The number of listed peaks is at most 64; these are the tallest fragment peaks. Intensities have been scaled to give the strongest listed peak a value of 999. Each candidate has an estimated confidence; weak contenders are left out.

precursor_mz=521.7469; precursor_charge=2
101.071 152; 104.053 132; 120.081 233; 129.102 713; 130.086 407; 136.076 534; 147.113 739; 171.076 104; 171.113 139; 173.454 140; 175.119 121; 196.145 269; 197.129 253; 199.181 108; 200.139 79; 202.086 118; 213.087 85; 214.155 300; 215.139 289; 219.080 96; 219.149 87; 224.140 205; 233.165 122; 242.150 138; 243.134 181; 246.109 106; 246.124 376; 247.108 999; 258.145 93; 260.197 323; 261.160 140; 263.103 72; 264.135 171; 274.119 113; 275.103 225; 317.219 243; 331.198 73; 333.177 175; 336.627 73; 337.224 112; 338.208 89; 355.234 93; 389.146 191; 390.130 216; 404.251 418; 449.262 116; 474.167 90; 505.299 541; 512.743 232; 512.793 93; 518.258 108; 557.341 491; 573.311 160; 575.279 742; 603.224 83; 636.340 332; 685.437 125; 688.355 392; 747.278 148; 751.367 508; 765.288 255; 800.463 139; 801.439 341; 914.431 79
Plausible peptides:
#1 QYDMTSGLK | low
#2 QYDMTSGIK | low
I/L variants: identical fragment masses.
Measured neutral mass: 1041.479 Da
Identified fragments (first sequence):
101.071 152 [a1]; 104.053 132 [immonium M]; 120.081 233 [?]; 129.102 713 [y1-H2O]; 130.086 407 [y1-NH3]; 136.076 534 [immonium Y]; 147.113 739 [y1]; 171.076 104 [?]; 171.113 139 [?]; 173.454 140 [?]; 175.119 121 [?]; 196.145 269 [?]; 197.129 253 [?]; 199.181 108 [?]; 200.139 79 [?]; 202.086 118 [?]; 213.087 85 [?]; 214.155 300 [?]; 215.139 289 [?]; 219.080 96 [?]; 219.149 87 [?]; 224.140 205 [?]; 233.165 122 [?]; 242.150 138 [?]; 243.134 181 [?]; 246.109 106 [internal TSG]; 246.124 376 [?]; 247.108 999 [?]; 258.145 93 [internal SGL]; 260.197 323 [y2]; 261.160 140 [?]; 263.103 72 [?]; 264.135 171 [a2]; 274.119 113 [b2-H2O]; 275.103 225 [b2-NH3]; 317.219 243 [y3]; 331.198 73 [?]; 333.177 175 [?]; 336.627 73 [?]; 337.224 112 [?]; 338.208 89 [?]; 355.234 93 [?]; 389.146 191 [b3-H2O]; 390.130 216 [b3-NH3]; 404.251 418 [y4]; 449.262 116 [?]; 474.167 90 [?]; 505.299 541 [y5]; 512.743 232 [parent-H2O 2+]; 512.793 93 [?]; 518.258 108 [?]; 557.341 491 [?]; 573.311 160 [?]; 575.279 742 [?]; 603.224 83 [?]; 636.340 332 [y6]; 685.437 125 [?]; 688.355 392 [?]; 747.278 148 [?]; 751.367 508 [y7]; 765.288 255 [b7-H2O]; 800.463 139 [?]; 801.439 341 [?]; 914.431 79 [y8]
Likely interfering peptide: QLLIGGQGEK (2+, m/z 521.80): b2 242.150, y3 333.177, b3 355.234, y5 518.258, y6 575.279

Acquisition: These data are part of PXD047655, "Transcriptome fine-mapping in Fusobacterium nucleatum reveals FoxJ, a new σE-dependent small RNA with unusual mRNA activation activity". Sample organism: Fusobacterium nucleatum subsp. nucleatum ATCC 23726. Conditions of this sample: strain: ATCC 23726; material: cells; genome: NZ_CP028109.1. Proteins were cut into peptides with trypsin. Fragment spectra were generated by HCD and measured on Orbitrap Fusion.